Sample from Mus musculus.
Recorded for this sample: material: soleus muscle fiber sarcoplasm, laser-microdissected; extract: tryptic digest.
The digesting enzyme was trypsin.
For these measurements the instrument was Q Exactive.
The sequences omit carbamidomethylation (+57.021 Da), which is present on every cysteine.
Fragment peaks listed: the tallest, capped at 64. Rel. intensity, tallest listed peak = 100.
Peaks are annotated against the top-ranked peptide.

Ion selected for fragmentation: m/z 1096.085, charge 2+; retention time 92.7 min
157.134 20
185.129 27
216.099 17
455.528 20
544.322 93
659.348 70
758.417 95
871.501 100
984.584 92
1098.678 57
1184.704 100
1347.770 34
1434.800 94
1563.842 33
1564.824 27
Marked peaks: {"y4": 544.322, "y5 +D": 659.348, "y6 +V": 758.417, "y7 +I": 871.501, "y8 +L": 984.584, "y10 +SL": 1184.704, "y11 +Y": 1347.770, "y12 +S": 1434.800, "y13 +E": 1563.842, "b2 +AI": 185.129, "a2": 157.134, "int. NT": 216.099}
First choice: AIIDNTESYSLLIVDK[Formyl]VNR (90%)
PTMs: formylation on K16 | Elemental formula: C96H159N25O33 | Share of listed intensity explained: 88% | Cleavages seen: 10 of 18 | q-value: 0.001 | Protein match: Titin (Ttn, A2ASS6) | Residues: 31280-31298 | Organism: Mus musculus | Measured neutral mass: 2190.155 Da | Residues whose order the peaks leave open: A1-I2, I3-T6, S10-L11, K16-R19